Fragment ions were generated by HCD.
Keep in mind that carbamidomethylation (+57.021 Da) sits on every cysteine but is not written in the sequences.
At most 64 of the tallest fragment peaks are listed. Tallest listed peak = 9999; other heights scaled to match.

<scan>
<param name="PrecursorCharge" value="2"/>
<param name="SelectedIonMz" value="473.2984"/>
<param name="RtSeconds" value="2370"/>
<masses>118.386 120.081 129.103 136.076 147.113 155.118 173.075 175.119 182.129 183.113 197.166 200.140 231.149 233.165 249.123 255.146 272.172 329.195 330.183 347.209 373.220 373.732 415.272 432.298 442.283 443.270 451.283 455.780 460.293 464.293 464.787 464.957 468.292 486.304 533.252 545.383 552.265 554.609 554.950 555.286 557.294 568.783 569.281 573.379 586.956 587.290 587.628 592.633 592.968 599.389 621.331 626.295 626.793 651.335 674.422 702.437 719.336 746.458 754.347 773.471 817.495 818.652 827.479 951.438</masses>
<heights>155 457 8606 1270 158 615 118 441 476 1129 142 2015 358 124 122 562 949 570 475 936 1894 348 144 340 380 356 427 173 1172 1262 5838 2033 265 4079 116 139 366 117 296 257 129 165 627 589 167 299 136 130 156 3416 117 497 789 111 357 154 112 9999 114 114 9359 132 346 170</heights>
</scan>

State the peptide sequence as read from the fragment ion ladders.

A neutral mass of 944.582 Da follows from the precursor at m/z 473.2984 with charge 2+.

y ladder, read from the C-terminal end, beginning with water plus a proton (19.018):
y1 175.119: +156.101 = R
y2 272.172: +97.053 = P
y3 373.220: +101.048 = T
y4 486.304: +113.084 = L/I
y5 599.389: +113.085 = L/I
y6 746.458: +147.069 = F
y7 817.495: +71.037 = A
From the last y ion up to MH+: 128.09 = K

Starting from a proton (1.007), the b series reads from the N-terminus:
b2 200.140: +199.133 = perhaps A + K (order unknown)
b3 347.209: +147.069 = F
b4 460.293: +113.084 = L/I
b5 573.379: +113.086 = L/I
b6 674.422: +101.043 = T
From: last b ion; to: whole peptide (MH+ - H2O); difference: 253.16 = perhaps P + R (order unknown)

The spectrum is assigned to KAFLLTPR, calculated mass 944.581 Da. These steps cannot tell L from I.

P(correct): 0.99
Peaks accounted for:
  746.46 y6
  817.50 y7
  464.79 parent-NH3++
  486.30 y4
  599.39 y5
  200.14 b2
  373.22 y3
  464.29 parent-H2O++
  460.29 b4
  183.11 b2-NH3
  272.17 y2
  347.21 b3
  573.38 b5
  329.20 b3-H2O
  255.15 y2-NH3
  182.13 b2-H2O
  330.18 b3-NH3
  120.08 Imm-F
  175.12 y1
  442.28 b4-H2O
  674.42 b6
  443.27 b4-NH3
  373.73 y6++
  432.30 a4
  468.29 y4-H2O
  545.38 a5